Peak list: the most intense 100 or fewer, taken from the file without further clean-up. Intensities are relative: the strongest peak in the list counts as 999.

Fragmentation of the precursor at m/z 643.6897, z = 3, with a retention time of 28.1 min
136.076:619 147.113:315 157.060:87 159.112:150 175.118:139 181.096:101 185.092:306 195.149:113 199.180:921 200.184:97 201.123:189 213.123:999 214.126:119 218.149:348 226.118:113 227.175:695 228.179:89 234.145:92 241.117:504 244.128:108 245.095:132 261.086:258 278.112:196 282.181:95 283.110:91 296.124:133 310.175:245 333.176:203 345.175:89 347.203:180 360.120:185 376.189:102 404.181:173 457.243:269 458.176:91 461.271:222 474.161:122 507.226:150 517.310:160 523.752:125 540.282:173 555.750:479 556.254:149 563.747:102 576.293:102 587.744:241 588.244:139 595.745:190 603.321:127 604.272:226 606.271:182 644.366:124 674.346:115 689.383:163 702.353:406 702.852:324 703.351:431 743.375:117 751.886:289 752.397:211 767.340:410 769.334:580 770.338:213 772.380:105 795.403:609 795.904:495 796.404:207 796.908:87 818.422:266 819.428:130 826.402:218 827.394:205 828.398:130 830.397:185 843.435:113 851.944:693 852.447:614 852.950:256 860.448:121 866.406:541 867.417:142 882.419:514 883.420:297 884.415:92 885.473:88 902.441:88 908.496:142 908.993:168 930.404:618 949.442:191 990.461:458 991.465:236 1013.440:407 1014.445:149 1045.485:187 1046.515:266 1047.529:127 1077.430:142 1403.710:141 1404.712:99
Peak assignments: a2 = 199.180; b2 = 227.175; y16^2+ = 851.944; y16^2+ isotope = 852.447; y15^2+ = 795.403; y15^2+ isotope = 795.904; y13^2+ 2nd isotope = 703.351; y13^2+ = 702.353; y2 = 218.149; y13^2+ isotope = 702.852; y1 = 147.113; y14^2+ = 751.886; y7 = 818.422; y16^2+ 2nd isotope = 852.950; y4 = 461.271; y15^2+ 2nd isotope = 796.404; y3 = 333.176; y2-NH3 = 201.123; y6 = 689.383; y13 = 1403.710; y7 isotope = 819.428; y14-NH3^2+ = 743.375; y16-NH3^2+ = 843.435; int SVG-H2O = 226.118; int SVG = 244.128; y5 = 576.293; y13 isotope = 1404.712; a2 isotope = 200.184; b2 isotope = 228.179; y15^2+ 3rd isotope = 796.908
Peptide call: ILLSVGGDKDIELDKDAK (prob. 99%)
Mods: none
Formula: C84H145N21O30
Monoisotopic mass: 1928.0466 Da
Cleavages seen: 11 of 17

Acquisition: Sample: Drosophila melanogaster. Larval hemolymph was collected; biotinylated proteins were captured on NeutrAvidin beads, trypsin-digested and desalted on SDB tips. Peptides ran on EASY-nLC 1200 with a C18 nano column and Q Exactive in data-dependent mode, with label-free quantification. Sample conditions: material: larval hemolymph; genotype: fat body Mgat2-V5-TurboID (Golgi-targeted); treatment: wing disc ablation. Digestion: trypsin. Instrument and fragmentation method: Q Exactive, HCD.